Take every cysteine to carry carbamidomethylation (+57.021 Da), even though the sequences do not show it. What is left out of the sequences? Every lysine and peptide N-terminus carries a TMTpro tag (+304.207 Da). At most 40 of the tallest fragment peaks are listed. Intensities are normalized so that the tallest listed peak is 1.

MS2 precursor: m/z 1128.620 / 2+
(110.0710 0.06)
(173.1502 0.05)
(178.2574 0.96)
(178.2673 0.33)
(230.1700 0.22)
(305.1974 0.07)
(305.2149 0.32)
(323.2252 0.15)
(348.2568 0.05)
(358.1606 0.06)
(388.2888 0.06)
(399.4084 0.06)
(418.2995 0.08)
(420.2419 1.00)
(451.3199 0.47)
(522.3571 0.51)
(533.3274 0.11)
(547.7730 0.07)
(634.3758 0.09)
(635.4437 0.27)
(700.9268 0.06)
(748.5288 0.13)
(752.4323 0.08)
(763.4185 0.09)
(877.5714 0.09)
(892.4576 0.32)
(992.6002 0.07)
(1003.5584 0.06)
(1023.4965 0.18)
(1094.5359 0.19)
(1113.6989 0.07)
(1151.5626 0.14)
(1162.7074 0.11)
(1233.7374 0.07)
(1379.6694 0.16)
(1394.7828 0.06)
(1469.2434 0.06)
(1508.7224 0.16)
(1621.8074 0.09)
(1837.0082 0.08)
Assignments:
451.3199,y1 +K
522.3571,y2 +A
635.4437,y3 +I
748.5288,y4 +I
877.5714,y5 +E
992.6002,y6 +D
1162.7074,y8 +GL
1233.7374,y9 +A
1837.0082,y14
420.2419,b1 +N(+0.98)
533.3274,b2 +L
634.3758,b3 +T
763.4185,b4 +E
892.4576,b5 +E
1023.4965,b6 +M
1094.5359,b7 +A
1151.5626,b8 +G
1379.6694,b10 +LD
1508.7224,b11 +E
1621.8074,b12 +I
358.1606,int(LDE)
305.2149,tag ion
Possible identities:
1) N(+0.98)LTEEMAGLDEIIAK (confident)
Modifications: deamidation on N1 | Elemental formula: C86[13C]14H168N18[15N]4O33S | Backbone bonds with an ion: 14 of 14 | Protein match: Myosin-6 (Myh6, Q02566) | Residues: 979-993 | Measured neutral mass: 2255.225 Da | Residues whose order the peaks leave open: none

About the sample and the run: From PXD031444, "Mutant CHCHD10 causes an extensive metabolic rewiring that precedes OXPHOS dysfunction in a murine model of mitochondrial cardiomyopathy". Material from Mus musculus was analysed. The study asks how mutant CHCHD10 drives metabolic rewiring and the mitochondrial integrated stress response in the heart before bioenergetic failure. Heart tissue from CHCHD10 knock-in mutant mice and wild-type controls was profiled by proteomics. The proteins were cleaved with trypsin. Setup: Orbitrap Fusion Lumos, HCD.